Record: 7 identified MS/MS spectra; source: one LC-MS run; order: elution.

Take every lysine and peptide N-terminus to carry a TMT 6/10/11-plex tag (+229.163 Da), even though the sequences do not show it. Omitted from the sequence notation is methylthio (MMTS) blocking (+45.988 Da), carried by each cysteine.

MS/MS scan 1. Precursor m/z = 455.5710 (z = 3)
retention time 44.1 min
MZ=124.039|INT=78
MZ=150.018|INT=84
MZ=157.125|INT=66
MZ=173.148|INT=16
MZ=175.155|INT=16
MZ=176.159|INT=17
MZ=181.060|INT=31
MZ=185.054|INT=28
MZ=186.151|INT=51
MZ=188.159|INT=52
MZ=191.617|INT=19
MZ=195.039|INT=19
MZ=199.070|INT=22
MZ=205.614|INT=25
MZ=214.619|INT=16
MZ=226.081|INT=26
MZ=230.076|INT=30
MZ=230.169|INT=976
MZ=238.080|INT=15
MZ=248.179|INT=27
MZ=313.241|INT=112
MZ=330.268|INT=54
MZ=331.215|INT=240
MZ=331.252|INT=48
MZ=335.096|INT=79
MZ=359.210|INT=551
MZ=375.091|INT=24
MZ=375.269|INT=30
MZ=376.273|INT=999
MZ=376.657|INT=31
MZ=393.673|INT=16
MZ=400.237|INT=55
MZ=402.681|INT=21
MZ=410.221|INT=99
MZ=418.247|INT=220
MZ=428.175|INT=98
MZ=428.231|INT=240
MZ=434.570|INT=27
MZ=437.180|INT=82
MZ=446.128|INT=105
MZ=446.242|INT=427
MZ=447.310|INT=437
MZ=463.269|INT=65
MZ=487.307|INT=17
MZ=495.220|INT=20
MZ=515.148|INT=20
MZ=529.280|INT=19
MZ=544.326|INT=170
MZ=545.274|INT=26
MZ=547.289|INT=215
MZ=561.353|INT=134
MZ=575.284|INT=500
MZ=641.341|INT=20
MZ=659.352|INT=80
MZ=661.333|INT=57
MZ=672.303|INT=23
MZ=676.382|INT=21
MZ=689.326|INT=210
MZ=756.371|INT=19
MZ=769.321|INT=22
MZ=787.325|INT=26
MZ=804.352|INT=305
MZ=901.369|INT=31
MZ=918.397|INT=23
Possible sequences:
1) ESENDNAK (prob. 0.99)
Fragment ions: 230.076 internal ND | 230.169 tag ion | 331.215 a1 | 359.210 b1 | 376.273 y1 | 418.247 a2 | 428.231 b2-H2O | 446.242 b2 | 447.310 y2 | 544.326 y3-NH3 | 547.289 a3 | 561.353 y3 | 575.284 b3 | 659.352 y4-NH3 | 661.333 a4 | 672.303 b4-NH3 | 676.382 y4 | 689.326 b4 | 787.325 b5-NH3 | 804.352 b5 | 901.369 b6-NH3 | 918.397 b6

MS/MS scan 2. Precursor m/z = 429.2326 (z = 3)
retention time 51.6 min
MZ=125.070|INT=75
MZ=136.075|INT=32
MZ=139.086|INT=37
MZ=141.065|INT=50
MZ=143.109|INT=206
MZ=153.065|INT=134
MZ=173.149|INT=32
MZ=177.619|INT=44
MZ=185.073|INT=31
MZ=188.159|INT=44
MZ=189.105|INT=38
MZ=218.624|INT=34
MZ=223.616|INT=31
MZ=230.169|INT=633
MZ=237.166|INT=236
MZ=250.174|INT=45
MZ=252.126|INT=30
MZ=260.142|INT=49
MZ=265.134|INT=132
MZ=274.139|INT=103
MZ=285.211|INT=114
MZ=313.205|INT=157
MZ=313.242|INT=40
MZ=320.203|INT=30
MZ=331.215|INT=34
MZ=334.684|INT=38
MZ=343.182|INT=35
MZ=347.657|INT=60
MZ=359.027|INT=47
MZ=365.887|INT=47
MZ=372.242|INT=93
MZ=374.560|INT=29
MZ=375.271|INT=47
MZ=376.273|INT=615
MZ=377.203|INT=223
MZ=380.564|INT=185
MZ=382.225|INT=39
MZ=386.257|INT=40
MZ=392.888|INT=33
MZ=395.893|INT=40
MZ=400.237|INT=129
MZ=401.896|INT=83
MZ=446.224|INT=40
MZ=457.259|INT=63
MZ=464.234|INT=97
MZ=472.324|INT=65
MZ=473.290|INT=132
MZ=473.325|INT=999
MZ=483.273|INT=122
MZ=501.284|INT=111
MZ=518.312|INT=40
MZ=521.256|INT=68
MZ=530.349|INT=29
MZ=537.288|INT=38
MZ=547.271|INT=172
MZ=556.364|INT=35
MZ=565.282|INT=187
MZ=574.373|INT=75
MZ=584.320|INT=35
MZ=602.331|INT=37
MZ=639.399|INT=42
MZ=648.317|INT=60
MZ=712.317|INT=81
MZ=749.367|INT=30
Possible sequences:
1) M[Oxidation]STM[Oxidation]TPK (prob. 0.99)
Fragment ions: 230.169 tag ion | 237.166 y2 2+ | 376.273 y1 | 377.203 b1 | 400.237 b2-CH4SO | 446.224 b2-H2O | 464.234 b2 | 473.325 y2 | 501.284 b3-CH4SO | 537.288 a3 | 547.271 b3-H2O | 556.364 y3-H2O | 565.282 b3 | 574.373 y3 | 648.317 b4-CH4SO | 712.317 b4 | 749.367 b5-CH4SO

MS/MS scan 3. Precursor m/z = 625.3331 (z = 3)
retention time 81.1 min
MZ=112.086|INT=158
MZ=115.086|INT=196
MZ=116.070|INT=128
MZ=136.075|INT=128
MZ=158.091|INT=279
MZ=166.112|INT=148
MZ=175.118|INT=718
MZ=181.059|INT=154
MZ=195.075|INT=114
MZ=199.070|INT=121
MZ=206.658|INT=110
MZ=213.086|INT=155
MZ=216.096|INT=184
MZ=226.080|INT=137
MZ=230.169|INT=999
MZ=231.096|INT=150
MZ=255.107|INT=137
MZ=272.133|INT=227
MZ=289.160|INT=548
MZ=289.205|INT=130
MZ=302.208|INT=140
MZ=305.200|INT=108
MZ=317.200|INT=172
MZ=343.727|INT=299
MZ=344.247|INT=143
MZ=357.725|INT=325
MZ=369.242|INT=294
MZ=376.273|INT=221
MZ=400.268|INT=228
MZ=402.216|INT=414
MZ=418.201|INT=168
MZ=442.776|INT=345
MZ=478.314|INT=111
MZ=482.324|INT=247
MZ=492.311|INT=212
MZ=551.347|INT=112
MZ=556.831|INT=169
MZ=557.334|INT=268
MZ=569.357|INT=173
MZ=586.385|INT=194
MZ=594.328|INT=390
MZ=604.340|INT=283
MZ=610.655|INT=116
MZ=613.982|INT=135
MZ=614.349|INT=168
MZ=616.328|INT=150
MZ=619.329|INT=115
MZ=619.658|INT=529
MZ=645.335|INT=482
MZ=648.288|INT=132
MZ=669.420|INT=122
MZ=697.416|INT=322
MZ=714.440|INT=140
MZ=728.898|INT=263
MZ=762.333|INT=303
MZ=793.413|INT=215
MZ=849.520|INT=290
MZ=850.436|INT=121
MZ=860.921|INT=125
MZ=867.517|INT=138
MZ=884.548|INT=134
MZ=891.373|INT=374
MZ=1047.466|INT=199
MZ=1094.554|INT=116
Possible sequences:
1) RLSQIGVENTEENR (prob. 0.99)
Fragment ions: 112.086 imm(R-NH3) | 158.091 y1-NH3 | 175.118 y1 | 213.086 internal TE-H2O | 216.096 internal SQ | 230.169 tag ion | 231.096 internal TE | 272.133 y2-NH3 | 289.160 y2 | 357.725 b4 2+ | 418.201 y3 | 442.776 b6 2+ | 482.324 b2-NH3 | 492.311 b7 2+ | 556.831 b8 2+ | 569.357 b3-NH3 | 586.385 b3 | 619.329 prec-H2O 3+ | 619.658 prec-NH3 3+ | 648.288 y5 | 697.416 b4-NH3 | 714.440 b4 | 728.898 b11 2+ | 762.333 y6 | 793.413 b12 2+ | 850.436 b13 2+ | 867.517 b6-NH3 | 884.548 b6 | 891.373 y7 | 1047.466 y9

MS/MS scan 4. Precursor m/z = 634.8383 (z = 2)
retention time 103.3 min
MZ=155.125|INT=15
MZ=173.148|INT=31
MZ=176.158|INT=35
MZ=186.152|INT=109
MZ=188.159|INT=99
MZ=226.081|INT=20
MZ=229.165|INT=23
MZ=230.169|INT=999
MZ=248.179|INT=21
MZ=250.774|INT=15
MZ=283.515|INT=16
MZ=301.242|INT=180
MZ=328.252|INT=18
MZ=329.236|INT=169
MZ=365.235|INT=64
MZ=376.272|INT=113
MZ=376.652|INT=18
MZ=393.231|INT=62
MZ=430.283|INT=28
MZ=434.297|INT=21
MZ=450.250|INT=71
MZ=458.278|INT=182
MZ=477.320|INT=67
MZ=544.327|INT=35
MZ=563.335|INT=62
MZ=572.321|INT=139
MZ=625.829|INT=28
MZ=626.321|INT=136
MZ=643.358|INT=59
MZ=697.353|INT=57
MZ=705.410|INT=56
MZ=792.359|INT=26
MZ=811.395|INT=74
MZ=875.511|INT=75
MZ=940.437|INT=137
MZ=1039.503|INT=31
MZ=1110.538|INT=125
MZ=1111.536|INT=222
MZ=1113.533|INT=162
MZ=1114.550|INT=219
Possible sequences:
1) VENACTK (prob. 0.99)
Fragment ions: 230.169 tag ion | 301.242 a1 | 329.236 b1 | 376.272 y1 | 430.283 a2 | 458.278 b2 | 477.320 y2 | 544.327 a3 | 572.321 b3 | 625.829 prec-H2O 2+ | 626.321 y3 | 643.358 b4 | 697.353 y4 | 792.359 b5 | 811.395 y5 | 940.437 y6

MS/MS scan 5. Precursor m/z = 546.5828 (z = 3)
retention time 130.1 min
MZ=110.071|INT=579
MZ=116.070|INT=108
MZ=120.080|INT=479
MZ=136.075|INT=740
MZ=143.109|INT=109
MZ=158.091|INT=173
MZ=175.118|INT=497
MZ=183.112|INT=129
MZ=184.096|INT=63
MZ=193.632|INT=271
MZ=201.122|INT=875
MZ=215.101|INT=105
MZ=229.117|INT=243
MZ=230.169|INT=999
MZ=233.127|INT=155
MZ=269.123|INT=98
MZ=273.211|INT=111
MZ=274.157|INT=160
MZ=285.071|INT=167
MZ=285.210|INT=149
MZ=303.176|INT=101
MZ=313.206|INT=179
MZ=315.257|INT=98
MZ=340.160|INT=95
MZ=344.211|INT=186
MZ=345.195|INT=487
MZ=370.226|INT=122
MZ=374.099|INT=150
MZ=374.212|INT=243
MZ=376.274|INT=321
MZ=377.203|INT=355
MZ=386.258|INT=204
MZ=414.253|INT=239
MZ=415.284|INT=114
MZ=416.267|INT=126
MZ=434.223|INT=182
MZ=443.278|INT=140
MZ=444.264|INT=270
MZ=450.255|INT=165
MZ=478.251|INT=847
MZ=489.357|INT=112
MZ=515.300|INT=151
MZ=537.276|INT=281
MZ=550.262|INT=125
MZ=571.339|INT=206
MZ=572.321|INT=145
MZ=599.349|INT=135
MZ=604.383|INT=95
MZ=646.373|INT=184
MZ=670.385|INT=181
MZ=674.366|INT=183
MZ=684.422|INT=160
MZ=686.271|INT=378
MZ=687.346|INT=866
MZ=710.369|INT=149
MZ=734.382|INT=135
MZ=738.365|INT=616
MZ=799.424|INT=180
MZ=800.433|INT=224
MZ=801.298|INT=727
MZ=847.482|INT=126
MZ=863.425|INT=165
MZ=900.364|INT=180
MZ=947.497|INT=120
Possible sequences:
1) M[Oxidation]TPYVDCYAQR (prob. 0.90)
Fragment ions: 136.075 imm(Y) | 158.091 y1-NH3 | 175.118 y1 | 230.169 tag ion | 303.176 y2 | 374.212 y3 | 377.203 b1 | 414.253 b2-CH4SO | 450.255 a2 | 478.251 b2 | 537.276 y4 | 674.366 b4-CH4SO | 686.271 y5 | 710.369 a4 | 738.365 b4 | 801.298 y6 | 900.364 y7

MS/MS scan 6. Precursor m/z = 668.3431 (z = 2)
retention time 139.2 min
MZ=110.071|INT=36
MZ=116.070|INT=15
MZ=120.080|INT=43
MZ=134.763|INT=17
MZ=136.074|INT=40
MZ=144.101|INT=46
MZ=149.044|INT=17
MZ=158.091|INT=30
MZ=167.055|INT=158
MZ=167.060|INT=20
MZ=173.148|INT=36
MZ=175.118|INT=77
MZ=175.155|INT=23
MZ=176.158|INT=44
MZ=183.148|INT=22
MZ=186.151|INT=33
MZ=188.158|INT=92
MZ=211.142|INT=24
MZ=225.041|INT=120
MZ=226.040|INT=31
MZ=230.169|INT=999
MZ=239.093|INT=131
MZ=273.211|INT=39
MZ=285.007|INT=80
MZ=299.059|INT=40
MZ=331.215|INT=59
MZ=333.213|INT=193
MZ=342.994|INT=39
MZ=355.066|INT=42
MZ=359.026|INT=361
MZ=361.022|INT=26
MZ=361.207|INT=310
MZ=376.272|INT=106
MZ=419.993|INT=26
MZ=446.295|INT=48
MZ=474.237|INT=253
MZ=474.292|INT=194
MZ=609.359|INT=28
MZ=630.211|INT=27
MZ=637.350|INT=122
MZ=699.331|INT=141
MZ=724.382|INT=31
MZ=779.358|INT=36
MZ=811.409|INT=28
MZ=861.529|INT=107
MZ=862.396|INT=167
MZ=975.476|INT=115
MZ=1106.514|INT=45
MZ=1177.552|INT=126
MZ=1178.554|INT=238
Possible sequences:
1) MLYSSCK (prob. 0.99)
Fragment ions: 136.074 imm(Y) | 230.169 tag ion | 333.213 a1 | 361.207 b1 | 376.272 y1 | 446.295 a2 | 474.292 b2 | 609.359 a3 | 637.350 b3 | 699.331 y4 | 724.382 b4 | 811.409 b5 | 862.396 y5 | 975.476 y6

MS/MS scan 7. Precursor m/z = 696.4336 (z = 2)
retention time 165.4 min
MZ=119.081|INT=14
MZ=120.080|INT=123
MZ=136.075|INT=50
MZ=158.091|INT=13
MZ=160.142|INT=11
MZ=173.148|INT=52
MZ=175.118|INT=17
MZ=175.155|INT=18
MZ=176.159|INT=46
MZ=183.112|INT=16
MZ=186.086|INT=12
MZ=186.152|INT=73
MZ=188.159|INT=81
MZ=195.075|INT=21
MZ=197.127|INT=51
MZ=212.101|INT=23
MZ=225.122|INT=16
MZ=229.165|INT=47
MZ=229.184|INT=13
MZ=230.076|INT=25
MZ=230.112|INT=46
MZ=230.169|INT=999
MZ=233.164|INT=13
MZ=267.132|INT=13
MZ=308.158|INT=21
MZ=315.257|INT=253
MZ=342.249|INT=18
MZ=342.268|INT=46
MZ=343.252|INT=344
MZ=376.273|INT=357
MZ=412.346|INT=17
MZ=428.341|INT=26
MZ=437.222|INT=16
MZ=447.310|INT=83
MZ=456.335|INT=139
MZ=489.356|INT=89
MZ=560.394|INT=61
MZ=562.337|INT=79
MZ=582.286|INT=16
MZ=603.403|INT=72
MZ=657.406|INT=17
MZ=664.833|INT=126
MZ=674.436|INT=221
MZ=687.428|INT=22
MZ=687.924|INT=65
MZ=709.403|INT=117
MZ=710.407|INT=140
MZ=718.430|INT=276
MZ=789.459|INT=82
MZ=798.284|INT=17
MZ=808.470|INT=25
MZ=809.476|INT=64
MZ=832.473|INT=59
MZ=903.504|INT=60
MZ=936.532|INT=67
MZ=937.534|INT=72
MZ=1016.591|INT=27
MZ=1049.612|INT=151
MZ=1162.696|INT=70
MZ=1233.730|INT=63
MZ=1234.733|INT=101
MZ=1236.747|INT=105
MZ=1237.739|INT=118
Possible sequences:
1) ILFDNAIK (prob. 0.99)
Fragment ions: 120.080 imm(F) | 158.091 internal NA-CO | 186.086 internal NA | 230.076 internal DN | 230.169 tag ion | 315.257 a1 | 343.252 b1 | 376.273 y1 | 428.341 a2 | 456.335 b2 | 489.356 y2 | 560.394 y3 | 603.403 b3 | 657.406 y4-NH3 | 674.436 y4 | 687.428 prec-H2O 2+ | 687.924 prec-NH3 2+ | 718.430 b4 | 789.459 y5 | 832.473 b5 | 903.504 b6 | 936.532 y6 | 937.534 y6 isotope | 1016.591 b7 | 1049.612 y7

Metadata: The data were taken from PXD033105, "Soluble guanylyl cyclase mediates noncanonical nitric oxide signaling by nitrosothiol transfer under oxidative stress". Species in the dataset: Mus musculus and Rattus norvegicus. Protease for the digest: trypsin. The mass spectrometer was Q Exactive HF.